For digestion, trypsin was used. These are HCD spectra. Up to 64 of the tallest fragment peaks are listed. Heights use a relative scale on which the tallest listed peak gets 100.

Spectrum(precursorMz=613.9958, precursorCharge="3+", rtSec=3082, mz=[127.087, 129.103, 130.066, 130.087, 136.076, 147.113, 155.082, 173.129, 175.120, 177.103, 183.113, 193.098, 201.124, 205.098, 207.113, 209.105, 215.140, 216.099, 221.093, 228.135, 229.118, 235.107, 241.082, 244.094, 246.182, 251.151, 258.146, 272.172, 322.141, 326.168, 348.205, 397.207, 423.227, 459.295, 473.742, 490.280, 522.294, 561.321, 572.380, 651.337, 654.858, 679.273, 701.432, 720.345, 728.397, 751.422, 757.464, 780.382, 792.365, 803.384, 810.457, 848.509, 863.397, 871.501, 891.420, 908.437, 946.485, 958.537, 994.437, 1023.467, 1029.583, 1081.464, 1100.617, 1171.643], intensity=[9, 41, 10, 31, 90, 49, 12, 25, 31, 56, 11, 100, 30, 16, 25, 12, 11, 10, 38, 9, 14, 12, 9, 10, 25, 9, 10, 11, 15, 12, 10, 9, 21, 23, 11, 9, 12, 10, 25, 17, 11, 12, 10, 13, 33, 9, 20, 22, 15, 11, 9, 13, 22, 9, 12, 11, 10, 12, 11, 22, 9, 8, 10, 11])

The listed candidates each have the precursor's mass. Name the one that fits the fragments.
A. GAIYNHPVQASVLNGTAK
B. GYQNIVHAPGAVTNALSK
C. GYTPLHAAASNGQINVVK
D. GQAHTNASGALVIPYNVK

Final answer: C, GYTPLHAAASNGQINVVK. How many b and y ions does each candidate match? 1 for A, 3 for B, 15 for C and 2 for D.

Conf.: 0.99
Annotated peaks:
- a2, 193.10
- immonium Y, 136.08
- y1, 147.11
- y1-H2O, 129.10
- b2, 221.09
- y1-NH3, 130.09
- y5, 572.38
- y3^2+, 173.13
- y2, 246.18
- y4, 459.30
- y7, 757.46
- b6-H2O, 651.34
- b3, 322.14
- b6-H2O^2+, 326.17
- y9, 958.54
- internal HA, 209.11
- y13^2+, 654.86
- y12, 1171.64
- y11, 1100.62
- internal PLH, 348.21
- internal PLHAAA, 561.32
- internal LH, 251.15
- internal IN, 228.14
- y15-NH3^2+, 751.42
- internal PLHAA, 490.28
- b8-H2O^2+, 397.21
- y8, 871.50
- y10, 1029.58
- y16^2+, 810.46